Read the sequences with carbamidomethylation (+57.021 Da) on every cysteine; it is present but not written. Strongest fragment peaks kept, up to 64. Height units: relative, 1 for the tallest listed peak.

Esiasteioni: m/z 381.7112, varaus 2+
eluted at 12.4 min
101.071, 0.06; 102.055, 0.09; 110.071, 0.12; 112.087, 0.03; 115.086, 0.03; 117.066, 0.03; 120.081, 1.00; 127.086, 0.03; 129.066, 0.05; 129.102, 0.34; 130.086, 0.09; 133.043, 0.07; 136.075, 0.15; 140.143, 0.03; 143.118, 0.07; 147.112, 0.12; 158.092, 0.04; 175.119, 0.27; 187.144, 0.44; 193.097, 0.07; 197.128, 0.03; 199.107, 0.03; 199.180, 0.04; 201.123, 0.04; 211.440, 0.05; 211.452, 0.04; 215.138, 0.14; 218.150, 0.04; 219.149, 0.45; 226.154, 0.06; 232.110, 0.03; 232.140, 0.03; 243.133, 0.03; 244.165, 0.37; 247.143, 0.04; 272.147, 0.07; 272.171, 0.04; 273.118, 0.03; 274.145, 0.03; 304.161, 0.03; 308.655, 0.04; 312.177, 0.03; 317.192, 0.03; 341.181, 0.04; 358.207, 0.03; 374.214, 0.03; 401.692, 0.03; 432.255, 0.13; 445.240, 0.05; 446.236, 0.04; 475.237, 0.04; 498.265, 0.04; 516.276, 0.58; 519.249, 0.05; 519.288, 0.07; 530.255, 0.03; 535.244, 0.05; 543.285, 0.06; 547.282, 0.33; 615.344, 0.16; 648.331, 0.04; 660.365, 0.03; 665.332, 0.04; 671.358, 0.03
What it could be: {"FVASNPK": "99%"}
Mods: none
Formula: C35H55N9O10
Precursor mass error: +0.9 ppm
Intensity explained: 51%
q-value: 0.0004
Protein: Probable glycerol kinase (LOC116303129, A0A6P8INL1)
Residues: 169-175
Measured neutral mass: 761.408 Da
Order not fixed by the main ion series: none
Matched peaks:
ion	m/z
immonium F	120.081
y1-H2O	129.102
y1-NH3	130.086
y1	147.112
a2	219.149
y2-H2O	226.154
y2	244.165
b2	247.143
internal-ASN	273.118
y3-NH3	341.181
y3	358.207
y4	445.240
y5-H2O	498.265
y5	516.276
b5	519.249
y6	615.344

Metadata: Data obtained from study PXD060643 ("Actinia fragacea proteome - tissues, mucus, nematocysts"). Origin (species): Actinia fragacea. The sample: material: nematocysts; extract: SDT buffer protein extract, trypsin digest. Proteins were subjected to digestion with trypsin. Acquisition instrument: Q Exactive HF.